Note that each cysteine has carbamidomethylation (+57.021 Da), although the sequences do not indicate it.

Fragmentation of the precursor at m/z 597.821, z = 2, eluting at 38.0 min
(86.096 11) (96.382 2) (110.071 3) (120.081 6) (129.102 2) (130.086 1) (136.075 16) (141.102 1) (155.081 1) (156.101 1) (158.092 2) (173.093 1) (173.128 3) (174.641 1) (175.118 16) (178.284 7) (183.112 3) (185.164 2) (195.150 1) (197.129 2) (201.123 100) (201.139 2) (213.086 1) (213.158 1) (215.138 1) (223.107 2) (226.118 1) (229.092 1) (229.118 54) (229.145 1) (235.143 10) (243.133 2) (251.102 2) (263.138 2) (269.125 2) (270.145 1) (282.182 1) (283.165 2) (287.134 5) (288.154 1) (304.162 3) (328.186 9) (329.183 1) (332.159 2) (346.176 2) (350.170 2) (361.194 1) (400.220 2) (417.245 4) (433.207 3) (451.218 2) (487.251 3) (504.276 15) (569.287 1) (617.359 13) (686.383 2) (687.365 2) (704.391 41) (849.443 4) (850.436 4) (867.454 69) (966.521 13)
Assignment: DLVYSLSLER [99%]
Explained intensity: 88%; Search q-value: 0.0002; From protein: Semaphorin-3E (SEMA3E, O15041); Location: 76-85; Organism: Homo sapiens; Order not fixed by the main ion series: D1-L2
Matched peaks:
86.096,immonium L/I
136.075,immonium Y
158.092,y1-NH3
175.118,y1
185.164,LV-CO internal
201.123,a2
213.158,LV internal
215.138,LE-CO internal
223.107,YS-CO internal
229.118,b2
235.143,VY-CO internal
243.133,LE internal
251.102,YS internal
263.138,VY internal
270.145,SLS-H2O internal
287.134,y2-NH3
288.154,SLS internal
304.162,y2
328.186,b3
332.159,VYS-H2O internal
350.170,VYS internal
400.220,y3-NH3
417.245,y3
451.218,YSLS internal
487.251,y4-NH3
504.276,y4
617.359,y5
686.383,y6-H2O
687.365,y6-NH3
704.391,y6
849.443,y7-H2O
850.436,y7-NH3
867.454,y7
966.521,y8

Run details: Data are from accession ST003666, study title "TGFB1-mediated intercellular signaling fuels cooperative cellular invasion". Sample species: Homo sapiens. Sample details: material: conditioned medium; strain: follower subpopulation. Digestion was done with trypsin. Instrument = Thermo Orbitrap Fusion Lumos Tribrid; fragmentation = HCD.